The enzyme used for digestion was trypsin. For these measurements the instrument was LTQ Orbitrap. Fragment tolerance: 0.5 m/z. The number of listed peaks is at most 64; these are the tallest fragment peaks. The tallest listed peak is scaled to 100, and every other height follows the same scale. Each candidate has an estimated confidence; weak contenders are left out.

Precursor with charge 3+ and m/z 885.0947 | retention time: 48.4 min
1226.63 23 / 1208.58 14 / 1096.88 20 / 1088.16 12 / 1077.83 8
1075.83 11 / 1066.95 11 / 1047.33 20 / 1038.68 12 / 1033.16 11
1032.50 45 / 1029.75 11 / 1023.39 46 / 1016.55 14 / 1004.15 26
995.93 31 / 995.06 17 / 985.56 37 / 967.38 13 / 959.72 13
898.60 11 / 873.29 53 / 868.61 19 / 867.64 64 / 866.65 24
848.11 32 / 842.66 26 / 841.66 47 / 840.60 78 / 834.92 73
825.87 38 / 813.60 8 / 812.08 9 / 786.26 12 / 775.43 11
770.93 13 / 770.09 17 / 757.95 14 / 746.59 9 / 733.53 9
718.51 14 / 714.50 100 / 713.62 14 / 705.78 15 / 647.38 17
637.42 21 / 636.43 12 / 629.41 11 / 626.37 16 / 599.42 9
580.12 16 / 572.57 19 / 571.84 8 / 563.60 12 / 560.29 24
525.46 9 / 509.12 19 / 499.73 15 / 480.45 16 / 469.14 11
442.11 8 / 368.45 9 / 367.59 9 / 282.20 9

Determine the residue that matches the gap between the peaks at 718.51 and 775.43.
The gap equals 56.92 and corresponds to glycine (G), which has a residue mass of 57.02.

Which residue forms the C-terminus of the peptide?
Arginine, R.

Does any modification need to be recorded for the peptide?
Yes: a heavy SILAC label on R30.

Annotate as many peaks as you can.
714.50 → y16²⁺
834.92 → y19²⁺
1032.50 → y24²⁺
985.56 → b11
848.11 → b19²⁺
1004.15 → y23²⁺ or b23²⁺
560.29 → y6
1226.63 → b14
637.42 → y14²⁺
1096.88 → y25²⁺
995.06 → b23-H2O²⁺ or y23-H2O²⁺
647.38 → y7 or b7
480.45 → y11²⁺
757.95 → y17²⁺
1208.58 → b14-H2O
1016.55 → y12
718.51 → y8
959.72 → y11 or b22-H2O²⁺
1038.68 → b24-H2O²⁺
775.43 → y9
629.41 → b7-H2O or y7-H2O
746.59 → b17-H2O²⁺
813.60 → a9

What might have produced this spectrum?
1. GFSGLQGPPGSPGSPGEQGPSGASGPAGPR[Label:13C(6)]: near certain, 99%

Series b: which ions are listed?
b11, b14 and b19.